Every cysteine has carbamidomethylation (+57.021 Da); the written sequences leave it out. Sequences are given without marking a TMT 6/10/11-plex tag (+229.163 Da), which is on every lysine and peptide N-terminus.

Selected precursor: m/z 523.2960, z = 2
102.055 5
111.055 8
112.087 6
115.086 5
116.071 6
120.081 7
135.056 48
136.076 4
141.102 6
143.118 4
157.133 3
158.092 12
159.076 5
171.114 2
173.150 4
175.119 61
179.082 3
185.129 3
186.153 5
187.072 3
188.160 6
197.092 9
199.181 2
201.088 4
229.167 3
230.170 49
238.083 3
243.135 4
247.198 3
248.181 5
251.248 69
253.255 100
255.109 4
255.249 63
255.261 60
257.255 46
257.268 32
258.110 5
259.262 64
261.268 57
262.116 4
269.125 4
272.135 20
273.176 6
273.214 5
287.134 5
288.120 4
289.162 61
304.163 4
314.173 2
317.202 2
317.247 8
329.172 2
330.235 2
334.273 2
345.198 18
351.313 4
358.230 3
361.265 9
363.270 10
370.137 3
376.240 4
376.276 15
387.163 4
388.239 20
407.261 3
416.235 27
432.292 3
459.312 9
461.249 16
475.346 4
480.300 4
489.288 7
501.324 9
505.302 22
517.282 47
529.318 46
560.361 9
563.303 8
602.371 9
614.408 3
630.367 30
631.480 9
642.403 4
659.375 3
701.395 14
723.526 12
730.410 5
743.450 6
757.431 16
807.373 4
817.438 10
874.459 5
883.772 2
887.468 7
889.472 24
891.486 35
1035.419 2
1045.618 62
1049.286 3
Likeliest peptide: DALIDNR (near certain)
Modifications: only the fixed ones
Theoretical neutral mass: 1044.5767 Da
Mass error: +0.7 ppm
Species: Mytilus galloprovincialis
Fragment matches: 112.087 [imm(R-NH3)], 158.092 [y1-NH3], 175.119 [y1], 230.170 [whole tag], 272.135 [y2-NH3], 289.162 [y2], 317.202 [a1], 345.198 [b1], 387.163 [y3-NH3], 388.239 [a2], 416.235 [b2], 501.324 [a3], 529.318 [b3], 614.408 [a4], 642.403 [b4], 701.395 [y6], 757.431 [b5]

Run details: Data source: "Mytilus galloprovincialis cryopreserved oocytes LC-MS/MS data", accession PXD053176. Sampled organism(s): Mytilus galloprovincialis. Sample conditions: material: oocytes; multiplexed conditions: seawater control, DMSO 1.5 M, ethylene glycol 1.5 M, each cryoprotectant with flash freezing or monitored slow freezing; fraction: 2. Digestion was done with trypsin. Spectrometer: LTQ Orbitrap Elite.